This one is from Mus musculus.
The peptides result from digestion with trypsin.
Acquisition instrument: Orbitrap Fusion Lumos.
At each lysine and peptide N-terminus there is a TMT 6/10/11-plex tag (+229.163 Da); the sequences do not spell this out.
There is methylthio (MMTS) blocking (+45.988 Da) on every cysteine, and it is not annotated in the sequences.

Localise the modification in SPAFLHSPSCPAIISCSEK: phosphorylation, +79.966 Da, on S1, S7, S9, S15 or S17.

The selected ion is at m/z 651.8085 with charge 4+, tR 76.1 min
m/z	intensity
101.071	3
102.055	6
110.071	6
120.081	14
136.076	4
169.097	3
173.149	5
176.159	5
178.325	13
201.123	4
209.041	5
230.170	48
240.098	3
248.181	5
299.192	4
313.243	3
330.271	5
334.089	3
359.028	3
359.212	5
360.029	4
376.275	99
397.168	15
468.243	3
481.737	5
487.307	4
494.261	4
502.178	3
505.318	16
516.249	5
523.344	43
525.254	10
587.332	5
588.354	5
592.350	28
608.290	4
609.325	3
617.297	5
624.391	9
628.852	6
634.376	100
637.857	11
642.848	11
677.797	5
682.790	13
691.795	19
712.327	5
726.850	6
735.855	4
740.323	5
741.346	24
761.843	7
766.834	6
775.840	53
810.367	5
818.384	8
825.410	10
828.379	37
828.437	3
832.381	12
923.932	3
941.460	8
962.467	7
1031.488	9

The residue carrying it is S1: S[+79.9663]PAFLHSPSCPAIISCSEK. Localization to S1 is in line with b1 at 397.168, b5 at 825.410 and b6 at 962.467; localization to S7 is not. b1 at 397.168, b7 2+ at 525.254 and b5 at 825.410 will fit S1 but will not fit S9. Ion evidence (b10 2+ at 691.795, b12 2+ at 775.840 and y5 at 828.379) fits S1, not S15.

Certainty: 99%
Ions assigned: E immonium = 102.055; H immonium = 110.071; F immonium = 120.081; int. PA = 169.097; int. IS = 201.123; intact tag = 230.170; int. PSC = 334.089; y1 = 376.275; b1 = 397.168; b6 2+ = 481.737; y2-H2O = 487.307; int. PSCPA = 502.178; y2 = 505.318; b7-H2O 2+ = 516.249; b7 2+ = 525.254; y3 = 592.350; b9-H2O 2+ = 608.290; b9 2+ = 617.297; b10-H2O 2+ = 682.790; b10 2+ = 691.795; b4 = 712.327; b12-H3PO4 2+ = 726.850; b11 2+ = 740.323; y4 = 741.346; b12-H2O 2+ = 766.834; b12 2+ = 775.840; y5-H2O = 810.367; b5 = 825.410; y5 = 828.379; b13 2+ = 832.381; y6 = 941.460; b6 = 962.467; b7-H2O = 1031.488